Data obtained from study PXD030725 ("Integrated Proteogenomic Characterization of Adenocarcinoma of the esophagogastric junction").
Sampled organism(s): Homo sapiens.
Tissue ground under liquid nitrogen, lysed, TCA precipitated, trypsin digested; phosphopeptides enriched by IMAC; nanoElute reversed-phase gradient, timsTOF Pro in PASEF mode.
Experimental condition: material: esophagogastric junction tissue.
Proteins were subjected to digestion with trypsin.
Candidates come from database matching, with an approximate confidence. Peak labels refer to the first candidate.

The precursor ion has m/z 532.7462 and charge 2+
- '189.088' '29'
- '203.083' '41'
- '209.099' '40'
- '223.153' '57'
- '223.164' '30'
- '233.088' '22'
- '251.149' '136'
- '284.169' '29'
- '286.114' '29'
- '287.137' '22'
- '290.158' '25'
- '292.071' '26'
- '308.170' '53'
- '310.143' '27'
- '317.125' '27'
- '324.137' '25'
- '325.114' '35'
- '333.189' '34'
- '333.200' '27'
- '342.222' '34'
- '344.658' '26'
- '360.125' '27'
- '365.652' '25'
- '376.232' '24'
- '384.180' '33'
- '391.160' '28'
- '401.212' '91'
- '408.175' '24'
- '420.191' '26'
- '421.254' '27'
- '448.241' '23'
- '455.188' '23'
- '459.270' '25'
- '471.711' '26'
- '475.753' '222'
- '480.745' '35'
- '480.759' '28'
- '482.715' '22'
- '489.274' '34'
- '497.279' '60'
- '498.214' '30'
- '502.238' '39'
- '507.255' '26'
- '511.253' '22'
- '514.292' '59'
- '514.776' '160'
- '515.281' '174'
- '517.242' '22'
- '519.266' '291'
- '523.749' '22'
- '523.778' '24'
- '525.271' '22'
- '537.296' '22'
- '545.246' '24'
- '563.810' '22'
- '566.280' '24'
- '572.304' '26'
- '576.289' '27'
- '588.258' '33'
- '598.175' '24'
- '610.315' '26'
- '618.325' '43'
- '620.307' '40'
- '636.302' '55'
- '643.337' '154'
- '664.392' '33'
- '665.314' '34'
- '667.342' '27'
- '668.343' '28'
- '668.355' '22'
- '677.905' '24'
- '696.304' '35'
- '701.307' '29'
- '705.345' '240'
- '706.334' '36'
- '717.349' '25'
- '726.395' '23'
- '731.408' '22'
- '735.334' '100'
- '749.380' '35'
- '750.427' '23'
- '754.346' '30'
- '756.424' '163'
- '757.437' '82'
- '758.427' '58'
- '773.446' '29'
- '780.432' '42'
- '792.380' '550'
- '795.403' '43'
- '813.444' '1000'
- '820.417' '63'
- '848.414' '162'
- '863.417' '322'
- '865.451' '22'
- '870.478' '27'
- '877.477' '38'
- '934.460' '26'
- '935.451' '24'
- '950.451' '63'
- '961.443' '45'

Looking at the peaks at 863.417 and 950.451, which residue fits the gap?
The separation is 87.034, consistent with serine (S) at residue mass 87.032.

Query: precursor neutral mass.
1063.478 Da, where the mass equals 2 times (m/z − 1.00728).

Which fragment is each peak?
448.241 y3 +LC(cam)R
519.266 y4 +A
705.345 y5 +W
792.380 y6 +S
863.417 y7 +A
950.451 y8 +S
502.238 y4-NH3
523.749 precursor-H2O 2+

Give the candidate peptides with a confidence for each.
* NSASWALC(cam)R - 0.99